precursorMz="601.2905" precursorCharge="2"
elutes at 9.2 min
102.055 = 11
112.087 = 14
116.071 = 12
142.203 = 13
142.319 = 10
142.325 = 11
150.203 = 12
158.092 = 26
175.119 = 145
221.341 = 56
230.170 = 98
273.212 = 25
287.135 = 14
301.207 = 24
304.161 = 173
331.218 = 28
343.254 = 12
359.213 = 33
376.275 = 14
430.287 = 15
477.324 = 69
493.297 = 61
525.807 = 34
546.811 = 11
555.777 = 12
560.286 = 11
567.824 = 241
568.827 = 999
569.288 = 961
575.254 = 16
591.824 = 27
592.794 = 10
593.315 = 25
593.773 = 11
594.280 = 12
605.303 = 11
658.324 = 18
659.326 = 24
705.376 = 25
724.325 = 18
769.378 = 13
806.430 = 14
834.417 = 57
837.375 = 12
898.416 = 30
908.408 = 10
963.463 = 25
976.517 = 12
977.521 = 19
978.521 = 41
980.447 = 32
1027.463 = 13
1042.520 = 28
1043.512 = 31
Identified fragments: y1 +R 175.119; y2 +E 304.161; b1 +(+229.16)-A 301.207; b5 769.378; b6 +E 898.416; b7 +E 1027.463; y1-17 158.092; y2-17 287.135; y7-64 837.375; b5-64 705.376; b6-64 834.417; b7-64 963.463; a1 273.212; parent-64^2+ 569.288; immonium E 102.055; immonium R-17 112.087; tag ion 230.170
Interpretation: (+229.16)-AM(+15.99)YSAEER 90%
Modifications: a TMT 6/10/11-plex tag on the N-terminus and oxidation on M2
Intensity explained: 45%
Cleavages seen: 4 of 7
Precursor neutral mass: 1200.566 Da

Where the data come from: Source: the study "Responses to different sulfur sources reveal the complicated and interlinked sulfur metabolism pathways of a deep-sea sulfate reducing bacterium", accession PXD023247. Sample: Oceanidesulfovibrio marinus. Protein digestion was performed with trypsin. Spectra were acquired by HCD fragmentation; the instrument was Q Exactive Plus.